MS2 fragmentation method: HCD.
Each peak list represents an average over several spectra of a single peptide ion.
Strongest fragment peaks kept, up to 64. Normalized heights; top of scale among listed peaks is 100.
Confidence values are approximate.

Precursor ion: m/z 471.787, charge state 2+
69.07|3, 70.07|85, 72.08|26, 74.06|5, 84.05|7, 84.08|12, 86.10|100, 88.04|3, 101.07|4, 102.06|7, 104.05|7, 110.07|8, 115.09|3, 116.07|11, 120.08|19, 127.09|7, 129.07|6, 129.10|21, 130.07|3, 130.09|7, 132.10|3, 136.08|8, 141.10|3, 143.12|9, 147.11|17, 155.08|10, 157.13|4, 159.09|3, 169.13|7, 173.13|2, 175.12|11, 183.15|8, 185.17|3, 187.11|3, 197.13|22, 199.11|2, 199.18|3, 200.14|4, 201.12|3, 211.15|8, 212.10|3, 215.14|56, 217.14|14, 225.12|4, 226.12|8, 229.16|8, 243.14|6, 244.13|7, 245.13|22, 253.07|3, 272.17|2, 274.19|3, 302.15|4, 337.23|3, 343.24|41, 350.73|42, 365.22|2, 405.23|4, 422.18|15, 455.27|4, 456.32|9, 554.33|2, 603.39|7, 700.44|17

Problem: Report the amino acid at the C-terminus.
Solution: K = lysine.

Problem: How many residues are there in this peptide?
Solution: 8 residues in total.

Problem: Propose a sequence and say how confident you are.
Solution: EIPFIPVK
Probability correct: 99%

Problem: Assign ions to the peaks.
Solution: imm P at 70.07, imm V at 72.08, imm E-H2O at 84.05, imm K-NH3 at 84.08, imm L/I at 86.10, a(1) at 102.06, imm F at 120.08, y(1)-H2O at 129.10, y(1)-NH3 at 130.09, y(1) at 147.11, internal PV-CO at 169.13, internal IP-CO at 183.15, internal PV at 197.13, internal IP at 211.15, a(2) at 215.14, internal PF-CO at 217.14, b(2)-H2O at 225.12, y(2)-NH3 at 229.16, b(2) at 243.14, internal PF at 245.13, y(3) at 343.24, y(6)++ at 350.73, internal PFIP at 455.27, y(4) at 456.32, internal PFIPV at 554.33, y(5) at 603.39, y(6) at 700.44

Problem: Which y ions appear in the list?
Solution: y1, y3, y4, y5 and y6.

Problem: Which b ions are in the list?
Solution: b2.

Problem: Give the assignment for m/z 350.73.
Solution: Assignment for m/z 350.73: y(6)++, i.e. the last 6 residues (PFIPVK), charge 2+.